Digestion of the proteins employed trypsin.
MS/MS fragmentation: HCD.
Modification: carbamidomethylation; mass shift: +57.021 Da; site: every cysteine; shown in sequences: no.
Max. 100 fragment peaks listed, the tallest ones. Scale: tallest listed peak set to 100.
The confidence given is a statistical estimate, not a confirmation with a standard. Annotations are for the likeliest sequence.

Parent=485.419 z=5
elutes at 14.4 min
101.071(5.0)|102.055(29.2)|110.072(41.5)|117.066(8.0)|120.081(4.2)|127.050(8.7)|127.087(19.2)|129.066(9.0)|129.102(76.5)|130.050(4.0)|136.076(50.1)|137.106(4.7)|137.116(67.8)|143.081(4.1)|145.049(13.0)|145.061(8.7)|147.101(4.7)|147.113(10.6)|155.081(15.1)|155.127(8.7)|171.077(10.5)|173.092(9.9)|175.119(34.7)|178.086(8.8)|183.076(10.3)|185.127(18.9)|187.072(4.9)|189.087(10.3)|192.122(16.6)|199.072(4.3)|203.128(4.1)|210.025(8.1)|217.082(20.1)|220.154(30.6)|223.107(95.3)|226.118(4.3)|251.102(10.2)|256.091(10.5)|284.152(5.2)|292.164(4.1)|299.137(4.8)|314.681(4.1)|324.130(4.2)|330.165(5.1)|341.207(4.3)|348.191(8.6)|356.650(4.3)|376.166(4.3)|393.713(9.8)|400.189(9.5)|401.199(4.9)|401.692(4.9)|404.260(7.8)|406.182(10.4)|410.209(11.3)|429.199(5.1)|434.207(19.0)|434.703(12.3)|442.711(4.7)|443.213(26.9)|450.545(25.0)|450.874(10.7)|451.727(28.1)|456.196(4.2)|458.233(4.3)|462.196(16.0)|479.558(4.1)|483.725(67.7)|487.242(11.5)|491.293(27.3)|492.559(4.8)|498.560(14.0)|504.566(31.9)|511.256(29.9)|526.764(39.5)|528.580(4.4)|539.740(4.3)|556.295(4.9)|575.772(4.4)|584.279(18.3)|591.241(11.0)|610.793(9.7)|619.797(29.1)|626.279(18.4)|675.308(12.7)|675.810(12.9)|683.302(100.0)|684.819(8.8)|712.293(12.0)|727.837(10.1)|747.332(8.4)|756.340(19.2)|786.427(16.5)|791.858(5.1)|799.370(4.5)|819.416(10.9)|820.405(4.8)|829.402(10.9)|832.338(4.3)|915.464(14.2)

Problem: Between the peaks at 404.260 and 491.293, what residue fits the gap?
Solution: A difference of 87.033 is observed; it matches serine (S), residue mass 87.032.

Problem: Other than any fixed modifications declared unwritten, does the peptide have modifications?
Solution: Reportable modification: yes; oxidation on M4.

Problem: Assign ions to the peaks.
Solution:
  175.119 y1 +R
  404.260 y3 +TK
  491.293 y4 +S
  314.681 y5²⁺ +H
  786.427 y7 +GT
  393.713 y7²⁺
  915.464 y8 +E
  458.233 y8²⁺
  526.764 y9²⁺ +H
  584.279 y10²⁺ +D
  619.797 y11²⁺ +A
  727.837 y13²⁺ +SE
  756.340 y14²⁺ +G
  504.566 y14³⁺
  791.858 y15²⁺ +A
  251.102 b2 +SY
  299.137 b5²⁺ +KM[+15.9949]A
  712.293 b6 +D
  356.650 b6²⁺
  575.772 y10-NH3²⁺
  610.793 y11-H2O²⁺
  675.308 y12-H2O²⁺
  675.810 y12-NH3²⁺
  747.332 y14-H2O²⁺
  223.107 a2
  324.130 ADH internal
  102.055 E immonium
  110.072 H immonium
  136.076 Y immonium

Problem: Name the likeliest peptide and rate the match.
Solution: SYKM[+15.9949]ADEAGSEADHEGTHSTKR [0.99]

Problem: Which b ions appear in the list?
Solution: b2, b5 and b6.